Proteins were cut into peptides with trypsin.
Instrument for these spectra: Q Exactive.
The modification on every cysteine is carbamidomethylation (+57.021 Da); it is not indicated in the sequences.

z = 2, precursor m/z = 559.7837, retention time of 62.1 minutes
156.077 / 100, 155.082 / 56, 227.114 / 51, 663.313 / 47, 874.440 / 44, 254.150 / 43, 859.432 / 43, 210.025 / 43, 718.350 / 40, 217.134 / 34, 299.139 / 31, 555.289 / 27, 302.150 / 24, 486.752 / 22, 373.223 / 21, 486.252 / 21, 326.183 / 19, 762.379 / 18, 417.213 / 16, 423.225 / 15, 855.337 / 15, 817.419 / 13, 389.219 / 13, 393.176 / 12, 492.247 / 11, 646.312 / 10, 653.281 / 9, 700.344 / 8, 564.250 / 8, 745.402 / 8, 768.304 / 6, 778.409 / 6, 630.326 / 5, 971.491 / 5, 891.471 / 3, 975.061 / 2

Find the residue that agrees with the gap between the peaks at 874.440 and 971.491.
Delta = 97.051; match: proline (P) (residue mass 97.053).

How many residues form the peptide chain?
10 amino acid residues.

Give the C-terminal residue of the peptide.
Histidine (H)

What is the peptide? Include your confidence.
1. FPGVYTQVAH	99%

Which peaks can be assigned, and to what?
156.077 (y1); 227.114 (y2); 326.183 (y3); 555.289 (y5); 718.350 (y6); 817.419 (y7); 874.440 (y8); 971.491 (y9); 486.252 (y9^2+); 302.150 (b3); 700.344 (y6-18); 217.134 (a2); 155.082 (internal PG); 254.150 (internal PGV); 393.176 (internal YTQ); 417.213 (internal PGVY); 492.247 (internal VYTQ); 486.752 (y9^2+ M+1)

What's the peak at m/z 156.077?
Peak at m/z 156.077, assigned y1: the last residue (H), charge 1+.

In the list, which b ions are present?
b3.

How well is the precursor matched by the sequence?
Calculated m/z: 559.7851; error: -2.5 ppm.